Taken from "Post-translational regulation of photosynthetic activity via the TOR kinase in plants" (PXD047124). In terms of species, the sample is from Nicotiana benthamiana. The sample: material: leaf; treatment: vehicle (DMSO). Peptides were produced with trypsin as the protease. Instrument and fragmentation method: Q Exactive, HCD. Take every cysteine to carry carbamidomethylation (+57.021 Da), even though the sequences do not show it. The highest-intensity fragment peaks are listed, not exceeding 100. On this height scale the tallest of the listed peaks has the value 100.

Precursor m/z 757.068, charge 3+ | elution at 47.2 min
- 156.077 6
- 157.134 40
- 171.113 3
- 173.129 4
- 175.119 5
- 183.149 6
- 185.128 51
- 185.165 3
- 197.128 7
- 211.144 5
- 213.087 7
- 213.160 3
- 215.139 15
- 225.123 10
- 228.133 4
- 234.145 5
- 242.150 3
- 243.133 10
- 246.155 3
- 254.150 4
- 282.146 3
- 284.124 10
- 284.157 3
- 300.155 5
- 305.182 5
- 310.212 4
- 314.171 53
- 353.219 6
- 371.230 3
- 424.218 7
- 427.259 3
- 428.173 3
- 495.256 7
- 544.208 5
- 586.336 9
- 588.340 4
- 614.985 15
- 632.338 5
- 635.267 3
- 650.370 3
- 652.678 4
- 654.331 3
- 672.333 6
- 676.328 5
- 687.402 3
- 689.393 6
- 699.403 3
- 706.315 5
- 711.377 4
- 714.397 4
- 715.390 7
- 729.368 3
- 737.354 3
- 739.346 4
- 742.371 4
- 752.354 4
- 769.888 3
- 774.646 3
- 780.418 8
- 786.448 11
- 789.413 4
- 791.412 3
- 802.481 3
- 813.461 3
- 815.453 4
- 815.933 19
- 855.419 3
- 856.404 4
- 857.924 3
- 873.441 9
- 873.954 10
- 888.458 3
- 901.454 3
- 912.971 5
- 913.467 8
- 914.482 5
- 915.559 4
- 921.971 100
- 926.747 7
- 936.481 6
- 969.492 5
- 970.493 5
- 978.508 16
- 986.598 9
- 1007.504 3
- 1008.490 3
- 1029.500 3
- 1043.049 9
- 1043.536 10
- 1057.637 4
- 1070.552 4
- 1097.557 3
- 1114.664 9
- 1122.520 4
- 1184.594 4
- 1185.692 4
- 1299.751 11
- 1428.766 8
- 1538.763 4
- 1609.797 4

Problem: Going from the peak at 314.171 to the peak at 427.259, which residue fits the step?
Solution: Gap of 113.088 observed, consistent with residue mass 113.084 for leucine or isoleucine (L/I).

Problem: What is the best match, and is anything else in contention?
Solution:
1. AIELPDAMENAGAALIREVASK	high

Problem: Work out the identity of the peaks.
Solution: a2 = 157.134, int. VA = 171.113, int. LP-CO = 183.149, b2 = 185.128, int. LP = 211.144, int. PD = 213.087, int. IE-CO = 215.139, int. IE-H2O = 225.123, y2 = 234.145, int. IE = 243.133, int. EVA-H2O = 282.146, int. PDA = 284.124, int. EVA = 300.155, y3 = 305.182, b3 = 314.171, b4 = 427.259, int. PDAME = 544.208, y13++ = 650.370, y19+++ = 652.678, y6 = 689.393, y15++ = 780.418, y7 = 802.481, y16++ = 815.933, y17++ = 873.441, y18-H2O++ = 912.971, y18-NH3++ = 913.467, y8 = 915.559, y18++ = 921.971, y19-H2O++ = 969.492, y19++ = 978.508, y9 = 986.598, y20++ = 1043.049, y10 = 1057.637, y11 = 1114.664, y12 = 1185.692, y13 = 1299.751, y14 = 1428.766